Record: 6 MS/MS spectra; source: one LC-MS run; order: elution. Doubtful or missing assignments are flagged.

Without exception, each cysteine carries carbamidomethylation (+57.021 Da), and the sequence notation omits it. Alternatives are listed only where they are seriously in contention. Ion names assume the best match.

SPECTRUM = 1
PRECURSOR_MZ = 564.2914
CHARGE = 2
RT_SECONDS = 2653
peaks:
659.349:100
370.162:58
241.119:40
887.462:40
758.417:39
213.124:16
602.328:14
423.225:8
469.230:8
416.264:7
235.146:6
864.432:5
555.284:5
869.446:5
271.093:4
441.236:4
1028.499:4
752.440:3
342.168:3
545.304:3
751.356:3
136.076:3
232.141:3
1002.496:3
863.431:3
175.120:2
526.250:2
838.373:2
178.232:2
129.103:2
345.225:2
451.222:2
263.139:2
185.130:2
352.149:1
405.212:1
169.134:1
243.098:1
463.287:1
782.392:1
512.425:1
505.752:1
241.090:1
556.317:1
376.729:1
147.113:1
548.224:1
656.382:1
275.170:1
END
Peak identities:
y1 +R: 175.120
y2 +G: 232.141
y3 +L: 345.225
y4 +A: 416.264
y5 +E: 545.304
y6 +G: 602.328
y7 +G: 659.349
y8 +V: 758.417
y9 +E: 887.462
y10 +D: 1002.496
b2 +[Delta:H(2)C(2)]-VD: 241.119
b3 +E: 370.162
b4 +V: 469.230
b5 +G: 526.250
y9-H2O: 869.446
b3-H2O: 352.149
b4-H2O: 451.222
a2: 213.124
a3: 342.168
a4: 441.236
precursor-H2O++: 555.284
internal-AL: 185.130
Possible peptides: {"[Delta:H(2)C(2)]-VDEVGGEALGR": "75%"}

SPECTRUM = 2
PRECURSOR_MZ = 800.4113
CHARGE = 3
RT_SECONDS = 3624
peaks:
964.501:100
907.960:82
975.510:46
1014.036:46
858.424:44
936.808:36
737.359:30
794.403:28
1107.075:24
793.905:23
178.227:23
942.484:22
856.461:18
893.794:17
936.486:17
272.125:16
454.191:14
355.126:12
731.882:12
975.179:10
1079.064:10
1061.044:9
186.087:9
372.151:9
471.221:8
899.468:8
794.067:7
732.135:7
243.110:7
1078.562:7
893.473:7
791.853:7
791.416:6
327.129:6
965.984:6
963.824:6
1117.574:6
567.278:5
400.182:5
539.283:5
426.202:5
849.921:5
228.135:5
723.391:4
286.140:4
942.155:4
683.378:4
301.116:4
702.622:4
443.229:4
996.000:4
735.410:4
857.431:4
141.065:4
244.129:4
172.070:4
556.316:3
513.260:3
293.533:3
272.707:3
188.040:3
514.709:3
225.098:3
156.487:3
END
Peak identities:
y13++: 737.359
y14++ +I: 793.905
y15++ +E: 858.424
y16++ +V: 907.960
y17++ +I: 964.501
y18++ +V: 1014.036
y19++ +E: 1078.562
y20++ +G: 1107.075
b2 +AN: 186.087
b3 +G: 243.110
b4 +E: 372.151
b5 +V: 471.221
b7 +IV: 683.378
y5-H2O: 556.316
y15-NH3++: 849.921
b3-H2O: 225.098
b4-NH3: 355.126
b5-NH3: 454.191
b6-NH3: 567.278
a5: 443.229
precursor-H2O+++: 794.067
precursor-NH3+++: 794.403
internal-GEV: 286.140
internal-NGE: 301.116
internal-NGEV: 400.182
y19++ 13C: 1079.064
Possible peptides: {"ANGEVIVEIPTRACEGQENAIK as its M+1 isotope": "90%"}

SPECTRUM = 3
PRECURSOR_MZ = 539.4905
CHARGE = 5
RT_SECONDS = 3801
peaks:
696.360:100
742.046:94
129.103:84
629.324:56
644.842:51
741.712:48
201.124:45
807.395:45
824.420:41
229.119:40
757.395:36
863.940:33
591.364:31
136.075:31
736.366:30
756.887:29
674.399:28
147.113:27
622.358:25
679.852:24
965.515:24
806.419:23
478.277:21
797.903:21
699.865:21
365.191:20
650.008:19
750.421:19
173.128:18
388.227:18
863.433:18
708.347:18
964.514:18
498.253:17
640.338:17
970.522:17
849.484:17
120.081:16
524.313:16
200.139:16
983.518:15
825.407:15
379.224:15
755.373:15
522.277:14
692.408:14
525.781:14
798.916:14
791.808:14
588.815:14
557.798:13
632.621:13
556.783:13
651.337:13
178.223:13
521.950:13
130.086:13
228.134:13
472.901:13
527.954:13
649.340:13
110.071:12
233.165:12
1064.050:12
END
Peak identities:
y1 +K: 147.113
y6: 629.324
y10++: 557.798
y12++ +FH: 699.865
y13++ +N: 756.887
y14++ +V: 806.419
y15++ +N: 863.433
y17++ +TL: 970.522
y20+++ +PGE: 741.712
b2 +VE: 229.119
y1-H2O: 129.103
y1-NH3: 130.086
y2-H2O: 200.139
y14-NH3++: 797.903
a2: 201.124
immonium H: 110.071
immonium F: 120.081
y20+++ 13C: 742.046
y13++ 13C: 757.395
y15++ 13C: 863.940
Possible peptides: {"VELKPGETLNVNFHLRTDPGEQAK as its M+1 isotope": "90%"}

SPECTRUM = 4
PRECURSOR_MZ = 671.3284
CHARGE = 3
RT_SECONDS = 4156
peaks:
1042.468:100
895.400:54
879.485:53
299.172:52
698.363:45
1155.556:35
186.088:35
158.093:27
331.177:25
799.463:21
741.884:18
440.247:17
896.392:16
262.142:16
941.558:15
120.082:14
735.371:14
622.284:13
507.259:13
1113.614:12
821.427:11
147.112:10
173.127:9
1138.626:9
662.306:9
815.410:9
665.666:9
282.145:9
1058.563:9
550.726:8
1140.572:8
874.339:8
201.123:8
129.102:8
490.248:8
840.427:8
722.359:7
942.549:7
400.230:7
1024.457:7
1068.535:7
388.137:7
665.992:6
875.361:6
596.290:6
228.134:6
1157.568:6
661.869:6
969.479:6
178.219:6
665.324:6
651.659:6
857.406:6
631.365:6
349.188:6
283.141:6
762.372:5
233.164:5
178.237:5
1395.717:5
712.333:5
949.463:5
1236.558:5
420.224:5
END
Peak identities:
y1 +K: 147.112
y2 +D: 262.142
y4 +VE: 490.248
y7 +PLV: 799.463
y7++: 400.230
y10 +PEL: 1138.626
b6++: 388.137
b7 +V: 874.339
b9++ +PE: 550.726
b12++ +LPL: 712.333
y1-H2O: 129.102
y16-NH3++: 969.479
precursor-H2O+++: 665.324
Possible peptides: {"GHRIEEVPELPLVVEDK and an iron(III) ion in place of three protons (+52.911 Da), position not fixed by the fragments": "40%"}

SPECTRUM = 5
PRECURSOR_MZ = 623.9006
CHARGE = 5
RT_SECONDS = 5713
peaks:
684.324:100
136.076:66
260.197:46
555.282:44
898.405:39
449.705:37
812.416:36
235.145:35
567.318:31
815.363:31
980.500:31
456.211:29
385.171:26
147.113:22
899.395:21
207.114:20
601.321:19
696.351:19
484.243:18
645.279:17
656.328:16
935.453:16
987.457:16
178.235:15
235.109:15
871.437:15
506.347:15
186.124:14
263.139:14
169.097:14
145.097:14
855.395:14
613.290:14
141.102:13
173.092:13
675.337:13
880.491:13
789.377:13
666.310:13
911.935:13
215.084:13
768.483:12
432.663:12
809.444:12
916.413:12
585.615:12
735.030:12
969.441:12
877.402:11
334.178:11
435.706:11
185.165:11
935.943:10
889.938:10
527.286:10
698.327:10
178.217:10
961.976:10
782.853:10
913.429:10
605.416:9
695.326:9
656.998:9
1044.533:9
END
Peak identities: no ion series assigned
Possible peptides: unassigned

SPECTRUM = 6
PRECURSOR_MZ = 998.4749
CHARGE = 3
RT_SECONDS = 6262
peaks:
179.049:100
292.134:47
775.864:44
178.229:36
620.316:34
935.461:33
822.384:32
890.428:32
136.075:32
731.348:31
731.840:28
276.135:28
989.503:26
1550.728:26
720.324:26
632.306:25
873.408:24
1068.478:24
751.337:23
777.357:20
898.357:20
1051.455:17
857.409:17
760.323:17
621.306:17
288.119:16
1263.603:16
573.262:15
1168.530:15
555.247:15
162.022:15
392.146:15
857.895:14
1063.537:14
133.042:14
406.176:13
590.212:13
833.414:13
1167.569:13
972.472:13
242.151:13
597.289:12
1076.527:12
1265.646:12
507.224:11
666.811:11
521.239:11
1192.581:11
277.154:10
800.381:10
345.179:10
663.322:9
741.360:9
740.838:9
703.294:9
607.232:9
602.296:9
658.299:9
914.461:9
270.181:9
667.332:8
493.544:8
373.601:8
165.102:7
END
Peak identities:
y1 +C: 179.049
y2 +L: 292.134
y3 +N: 406.176
y4 +T: 507.224
y7 +FED: 898.357
y9 +GL: 1068.478
b2 +FQ: 276.135
b5 +SSA: 521.239
b6 +V: 620.316
b7 +M: 751.337
b8 +A: 822.384
b9 +L: 935.461
b10 +Q: 1063.537
b11 +E: 1192.581
b12 +A: 1263.603
b15 +SEA: 1550.728
y9-NH3: 1051.455
b6-H2O: 602.296
internal-LQ: 242.151
internal-LVG: 270.181
internal-YL: 277.154
internal-EAS: 288.119
internal-SSAV: 345.179
internal-FED: 392.146
immonium C(cam): 133.042
immonium Y: 136.075
Possible peptides: {"FQSSAVMALQEASEAYLVGLFEDTNLC": "99%"}

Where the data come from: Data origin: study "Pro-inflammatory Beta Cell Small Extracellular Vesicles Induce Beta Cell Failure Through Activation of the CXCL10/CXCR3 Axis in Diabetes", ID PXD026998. The specimen is from Mus musculus. Conditions of this sample: strain: MIN6; material: small extracellular vesicles from beta cells; treatment: pro-inflammatory cytokines. Protease used: trypsin. Spectra from Orbitrap Fusion Lumos, fragmentation method HCD.